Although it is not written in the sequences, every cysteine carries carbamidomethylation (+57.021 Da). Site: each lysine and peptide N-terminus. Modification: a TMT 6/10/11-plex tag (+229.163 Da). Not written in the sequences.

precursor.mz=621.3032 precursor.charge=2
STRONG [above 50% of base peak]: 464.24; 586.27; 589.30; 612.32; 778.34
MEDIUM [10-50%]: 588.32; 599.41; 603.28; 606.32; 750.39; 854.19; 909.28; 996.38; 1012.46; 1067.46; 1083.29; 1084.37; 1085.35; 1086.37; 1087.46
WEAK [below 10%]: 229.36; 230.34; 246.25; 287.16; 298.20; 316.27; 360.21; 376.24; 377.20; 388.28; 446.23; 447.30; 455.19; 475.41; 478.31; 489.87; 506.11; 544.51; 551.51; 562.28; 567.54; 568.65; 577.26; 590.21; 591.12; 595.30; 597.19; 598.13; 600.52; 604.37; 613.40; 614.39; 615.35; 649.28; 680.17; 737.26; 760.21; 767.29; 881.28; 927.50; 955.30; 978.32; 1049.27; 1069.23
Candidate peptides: {"GTSSSEMSAR": "very strong, 99%"}
Theoretical neutral mass: 1240.5921 Da
Share of listed intensity explained: 43%
Bond coverage: 9 of 9
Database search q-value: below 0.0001
Organism: Mus musculus
Residues the ladder does not order: none
Peak assignments: y2 246.25, b1 287.16, a2 360.21, b2 388.28, y4-H2O 446.23, y4 464.24, y9²⁺ 478.31, b4 562.28, prec-H2O²⁺ 612.32, b5 649.28, y6 680.17, y7 767.29, b6 778.34, y8 854.19, b7 909.28, y9 955.30, b8-H2O 978.32, b8 996.38, b9 1067.46

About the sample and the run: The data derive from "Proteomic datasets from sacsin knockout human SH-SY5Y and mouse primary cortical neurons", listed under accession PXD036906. Species of origin: Mus musculus. The proteins had been digested by trypsin. The peptide ions were fragmented by CID. Fragment tolerance: 0.5 m/z.